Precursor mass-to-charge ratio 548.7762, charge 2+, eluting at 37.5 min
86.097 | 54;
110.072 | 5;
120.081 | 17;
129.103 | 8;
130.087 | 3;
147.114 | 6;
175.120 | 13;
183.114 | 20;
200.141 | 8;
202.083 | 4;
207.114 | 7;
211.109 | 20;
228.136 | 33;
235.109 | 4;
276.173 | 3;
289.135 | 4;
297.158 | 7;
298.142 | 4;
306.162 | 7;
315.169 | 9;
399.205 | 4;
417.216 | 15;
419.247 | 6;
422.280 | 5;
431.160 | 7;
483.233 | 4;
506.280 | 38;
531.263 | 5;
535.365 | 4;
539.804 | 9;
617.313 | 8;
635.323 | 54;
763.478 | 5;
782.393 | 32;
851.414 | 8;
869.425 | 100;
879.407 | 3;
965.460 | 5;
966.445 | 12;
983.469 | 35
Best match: LNSFESLMR
Reliability: confident, 99%
Elemental formula: C47H77N13O15S
Mass error: -0.4 ppm
Explained intensity: 83%
Precursor neutral mass: 1095.538 Da
Residues whose order the peaks leave open: none
Ion assignments: 175.120 -> y1, 306.162 -> y2, 419.247 -> y3, 506.280 -> y4, 635.323 -> y5, 782.393 -> y6, 869.425 -> y7, 983.469 -> y8, 228.136 -> b2, 315.169 -> b3, 289.135 -> y2-NH3, 617.313 -> y5-H2O, 851.414 -> y7-H2O, 965.460 -> y8-H2O, 966.445 -> y8-NH3, 483.233 -> y8-H2O++, 211.109 -> b2-NH3, 297.158 -> b3-H2O, 298.142 -> b3-NH3, 200.141 -> a2, 202.083 -> NS internal, 207.114 -> SF-CO internal, 235.109 -> SF internal, 86.097 -> L/I immonium, 120.081 -> F immonium

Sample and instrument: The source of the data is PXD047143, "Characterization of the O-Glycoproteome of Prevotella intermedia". Source organism: Prevotella intermedia ATCC 25611 = DSM 20706. Experimental condition: strain: ATCC 25611. The peptides result from digestion with trypsin. The instrument was Orbitrap Fusion Lumos.